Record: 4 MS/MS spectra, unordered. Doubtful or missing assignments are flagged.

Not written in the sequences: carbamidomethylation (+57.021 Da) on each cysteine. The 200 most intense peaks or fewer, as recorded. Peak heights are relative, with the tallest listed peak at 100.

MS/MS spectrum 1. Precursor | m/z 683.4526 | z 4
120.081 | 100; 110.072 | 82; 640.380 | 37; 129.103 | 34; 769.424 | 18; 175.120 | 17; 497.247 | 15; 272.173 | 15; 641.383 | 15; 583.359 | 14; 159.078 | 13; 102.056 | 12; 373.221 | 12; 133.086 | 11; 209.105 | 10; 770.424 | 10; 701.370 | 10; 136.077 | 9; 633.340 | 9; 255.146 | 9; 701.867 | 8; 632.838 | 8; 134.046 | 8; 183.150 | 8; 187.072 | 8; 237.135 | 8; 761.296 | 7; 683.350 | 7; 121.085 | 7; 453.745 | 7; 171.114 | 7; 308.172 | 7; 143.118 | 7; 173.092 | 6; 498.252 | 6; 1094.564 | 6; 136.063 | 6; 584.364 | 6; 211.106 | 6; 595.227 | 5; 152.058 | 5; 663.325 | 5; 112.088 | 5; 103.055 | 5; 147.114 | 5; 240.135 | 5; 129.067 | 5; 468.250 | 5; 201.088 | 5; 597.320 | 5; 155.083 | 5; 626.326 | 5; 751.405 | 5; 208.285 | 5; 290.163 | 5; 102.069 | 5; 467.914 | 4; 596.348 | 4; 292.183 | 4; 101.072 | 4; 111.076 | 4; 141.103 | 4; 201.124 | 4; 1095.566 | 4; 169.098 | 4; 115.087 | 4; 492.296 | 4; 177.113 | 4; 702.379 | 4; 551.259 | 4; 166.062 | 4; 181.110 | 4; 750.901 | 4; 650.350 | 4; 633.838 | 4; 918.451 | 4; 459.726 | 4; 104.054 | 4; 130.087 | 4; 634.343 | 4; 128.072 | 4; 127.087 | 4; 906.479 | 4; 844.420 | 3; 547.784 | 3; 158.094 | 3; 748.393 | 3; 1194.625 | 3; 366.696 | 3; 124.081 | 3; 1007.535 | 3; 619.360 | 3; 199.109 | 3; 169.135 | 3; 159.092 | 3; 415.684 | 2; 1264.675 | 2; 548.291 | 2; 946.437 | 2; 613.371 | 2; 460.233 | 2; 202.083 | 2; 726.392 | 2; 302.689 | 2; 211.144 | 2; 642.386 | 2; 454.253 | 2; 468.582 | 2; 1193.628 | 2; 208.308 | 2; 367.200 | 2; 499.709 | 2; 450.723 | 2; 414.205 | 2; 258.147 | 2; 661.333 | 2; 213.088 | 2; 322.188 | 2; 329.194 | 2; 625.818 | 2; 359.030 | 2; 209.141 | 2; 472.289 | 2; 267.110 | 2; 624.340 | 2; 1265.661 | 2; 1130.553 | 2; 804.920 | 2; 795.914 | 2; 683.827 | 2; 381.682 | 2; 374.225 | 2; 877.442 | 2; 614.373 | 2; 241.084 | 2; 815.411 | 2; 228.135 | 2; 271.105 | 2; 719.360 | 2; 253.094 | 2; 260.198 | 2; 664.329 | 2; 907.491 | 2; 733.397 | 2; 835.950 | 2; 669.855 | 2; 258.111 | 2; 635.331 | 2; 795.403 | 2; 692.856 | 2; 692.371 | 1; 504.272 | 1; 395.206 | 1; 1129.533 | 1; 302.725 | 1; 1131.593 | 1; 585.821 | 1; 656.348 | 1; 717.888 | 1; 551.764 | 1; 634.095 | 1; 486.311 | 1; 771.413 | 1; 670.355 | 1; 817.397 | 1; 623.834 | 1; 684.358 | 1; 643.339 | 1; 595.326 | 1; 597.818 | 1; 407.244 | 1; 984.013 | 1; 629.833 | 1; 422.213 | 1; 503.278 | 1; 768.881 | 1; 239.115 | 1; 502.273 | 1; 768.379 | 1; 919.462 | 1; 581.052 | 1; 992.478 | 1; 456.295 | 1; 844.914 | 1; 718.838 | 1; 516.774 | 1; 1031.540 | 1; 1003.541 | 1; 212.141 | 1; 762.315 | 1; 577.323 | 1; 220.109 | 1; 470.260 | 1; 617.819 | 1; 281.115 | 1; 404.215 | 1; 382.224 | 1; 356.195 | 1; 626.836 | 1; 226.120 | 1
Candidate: none found

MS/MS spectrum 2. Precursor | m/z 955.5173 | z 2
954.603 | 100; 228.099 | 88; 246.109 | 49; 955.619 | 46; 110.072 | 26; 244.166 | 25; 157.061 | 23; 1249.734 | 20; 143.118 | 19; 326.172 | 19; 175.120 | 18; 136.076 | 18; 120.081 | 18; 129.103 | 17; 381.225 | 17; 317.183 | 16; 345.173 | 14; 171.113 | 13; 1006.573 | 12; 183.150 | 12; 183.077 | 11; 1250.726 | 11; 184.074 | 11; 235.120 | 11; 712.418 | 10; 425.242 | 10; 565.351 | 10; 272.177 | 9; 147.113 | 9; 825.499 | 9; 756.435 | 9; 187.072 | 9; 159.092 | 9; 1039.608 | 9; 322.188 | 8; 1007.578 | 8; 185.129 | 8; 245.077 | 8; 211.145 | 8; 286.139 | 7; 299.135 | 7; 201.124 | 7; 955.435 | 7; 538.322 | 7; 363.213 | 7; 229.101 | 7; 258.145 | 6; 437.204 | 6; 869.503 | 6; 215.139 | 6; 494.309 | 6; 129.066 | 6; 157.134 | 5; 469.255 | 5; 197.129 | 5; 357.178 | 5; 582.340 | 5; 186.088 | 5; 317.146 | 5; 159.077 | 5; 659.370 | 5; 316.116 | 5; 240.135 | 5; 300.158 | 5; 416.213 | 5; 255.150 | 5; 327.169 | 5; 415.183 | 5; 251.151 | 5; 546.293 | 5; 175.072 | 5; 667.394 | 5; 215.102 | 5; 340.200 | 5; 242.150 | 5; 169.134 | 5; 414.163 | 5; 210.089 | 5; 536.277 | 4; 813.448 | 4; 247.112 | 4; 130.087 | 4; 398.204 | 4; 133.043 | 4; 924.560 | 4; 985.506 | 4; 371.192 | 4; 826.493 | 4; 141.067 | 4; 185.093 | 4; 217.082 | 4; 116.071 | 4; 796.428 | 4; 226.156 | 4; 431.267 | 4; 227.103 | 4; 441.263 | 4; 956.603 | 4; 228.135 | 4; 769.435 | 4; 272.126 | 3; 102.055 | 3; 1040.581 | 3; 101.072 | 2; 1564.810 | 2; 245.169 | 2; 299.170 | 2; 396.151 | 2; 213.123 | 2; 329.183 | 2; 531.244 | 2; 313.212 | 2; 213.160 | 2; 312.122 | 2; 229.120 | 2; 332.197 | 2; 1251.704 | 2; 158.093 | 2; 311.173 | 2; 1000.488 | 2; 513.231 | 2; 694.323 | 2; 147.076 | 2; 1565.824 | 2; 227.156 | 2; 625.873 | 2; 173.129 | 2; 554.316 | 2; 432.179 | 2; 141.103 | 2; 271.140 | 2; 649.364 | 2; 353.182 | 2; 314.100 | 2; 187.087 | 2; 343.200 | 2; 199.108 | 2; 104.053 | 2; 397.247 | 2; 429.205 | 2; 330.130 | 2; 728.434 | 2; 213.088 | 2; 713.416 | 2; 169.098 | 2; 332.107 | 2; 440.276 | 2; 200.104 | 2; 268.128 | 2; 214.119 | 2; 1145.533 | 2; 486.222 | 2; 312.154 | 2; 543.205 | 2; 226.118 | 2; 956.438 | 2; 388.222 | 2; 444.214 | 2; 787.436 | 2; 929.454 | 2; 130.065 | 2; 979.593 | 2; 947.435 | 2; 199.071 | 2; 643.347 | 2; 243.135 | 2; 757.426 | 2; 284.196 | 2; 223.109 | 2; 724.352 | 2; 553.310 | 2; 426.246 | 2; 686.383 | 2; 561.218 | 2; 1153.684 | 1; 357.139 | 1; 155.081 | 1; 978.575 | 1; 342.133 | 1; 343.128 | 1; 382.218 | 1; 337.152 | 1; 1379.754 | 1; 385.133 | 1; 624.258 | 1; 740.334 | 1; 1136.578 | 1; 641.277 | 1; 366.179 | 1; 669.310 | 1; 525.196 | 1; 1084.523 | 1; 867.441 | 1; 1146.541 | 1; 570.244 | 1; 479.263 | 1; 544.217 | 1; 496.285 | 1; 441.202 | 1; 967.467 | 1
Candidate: not identified

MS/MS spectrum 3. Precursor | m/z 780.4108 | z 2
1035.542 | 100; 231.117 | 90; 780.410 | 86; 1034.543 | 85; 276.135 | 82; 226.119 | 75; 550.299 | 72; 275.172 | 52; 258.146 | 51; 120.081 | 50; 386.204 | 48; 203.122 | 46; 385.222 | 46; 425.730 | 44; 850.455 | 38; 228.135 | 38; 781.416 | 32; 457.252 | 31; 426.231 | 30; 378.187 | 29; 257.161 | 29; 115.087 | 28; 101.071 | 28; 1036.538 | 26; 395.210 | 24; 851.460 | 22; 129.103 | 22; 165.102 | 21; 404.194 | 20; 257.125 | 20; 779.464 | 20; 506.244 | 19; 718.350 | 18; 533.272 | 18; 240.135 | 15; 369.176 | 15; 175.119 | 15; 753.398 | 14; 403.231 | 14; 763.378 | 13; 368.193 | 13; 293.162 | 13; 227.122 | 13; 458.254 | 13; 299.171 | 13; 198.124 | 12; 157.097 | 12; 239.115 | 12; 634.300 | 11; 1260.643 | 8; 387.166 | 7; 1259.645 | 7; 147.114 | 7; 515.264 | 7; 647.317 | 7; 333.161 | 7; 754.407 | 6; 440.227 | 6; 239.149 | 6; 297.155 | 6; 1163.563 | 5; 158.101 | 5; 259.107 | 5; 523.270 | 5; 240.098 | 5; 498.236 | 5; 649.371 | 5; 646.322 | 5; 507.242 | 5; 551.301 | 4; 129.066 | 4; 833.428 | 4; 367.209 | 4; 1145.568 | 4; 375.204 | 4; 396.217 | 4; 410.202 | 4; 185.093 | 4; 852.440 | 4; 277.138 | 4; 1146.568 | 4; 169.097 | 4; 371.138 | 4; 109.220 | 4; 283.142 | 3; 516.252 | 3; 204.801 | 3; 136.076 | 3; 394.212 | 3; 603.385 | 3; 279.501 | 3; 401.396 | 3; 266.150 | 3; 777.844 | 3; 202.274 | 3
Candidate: not identified

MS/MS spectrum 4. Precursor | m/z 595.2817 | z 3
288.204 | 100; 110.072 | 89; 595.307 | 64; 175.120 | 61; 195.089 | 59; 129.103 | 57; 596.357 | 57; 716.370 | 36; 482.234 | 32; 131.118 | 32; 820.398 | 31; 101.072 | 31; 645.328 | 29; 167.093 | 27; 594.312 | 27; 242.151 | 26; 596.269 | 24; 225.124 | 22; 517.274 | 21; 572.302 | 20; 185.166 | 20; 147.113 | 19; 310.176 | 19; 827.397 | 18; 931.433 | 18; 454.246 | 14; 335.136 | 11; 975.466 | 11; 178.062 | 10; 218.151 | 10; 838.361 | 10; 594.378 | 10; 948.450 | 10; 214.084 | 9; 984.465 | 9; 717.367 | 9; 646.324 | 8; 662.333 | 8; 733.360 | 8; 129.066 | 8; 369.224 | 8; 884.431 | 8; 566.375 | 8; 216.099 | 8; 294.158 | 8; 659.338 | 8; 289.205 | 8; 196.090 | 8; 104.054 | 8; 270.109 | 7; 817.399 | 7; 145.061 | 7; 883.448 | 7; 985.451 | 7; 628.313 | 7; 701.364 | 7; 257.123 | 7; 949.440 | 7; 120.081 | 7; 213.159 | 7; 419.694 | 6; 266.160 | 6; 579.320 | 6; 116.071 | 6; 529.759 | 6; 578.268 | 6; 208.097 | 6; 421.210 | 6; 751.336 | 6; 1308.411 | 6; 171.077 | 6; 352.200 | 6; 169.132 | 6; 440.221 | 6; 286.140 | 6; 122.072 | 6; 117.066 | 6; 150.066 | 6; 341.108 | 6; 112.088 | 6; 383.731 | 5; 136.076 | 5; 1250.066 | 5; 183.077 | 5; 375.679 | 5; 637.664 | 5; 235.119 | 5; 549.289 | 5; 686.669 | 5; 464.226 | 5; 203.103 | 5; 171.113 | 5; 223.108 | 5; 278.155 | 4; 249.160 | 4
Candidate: no reliable match

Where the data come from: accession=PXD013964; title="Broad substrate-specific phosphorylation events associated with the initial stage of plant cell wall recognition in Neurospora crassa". The analysed material came from Neurospora crassa. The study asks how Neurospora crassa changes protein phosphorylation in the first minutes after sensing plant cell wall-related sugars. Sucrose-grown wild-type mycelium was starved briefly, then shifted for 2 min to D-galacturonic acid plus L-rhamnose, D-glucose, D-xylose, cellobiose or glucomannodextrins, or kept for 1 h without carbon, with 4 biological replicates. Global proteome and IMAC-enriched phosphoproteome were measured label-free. Digestion was done with trypsin. The mass spectrometer was Q Exactive.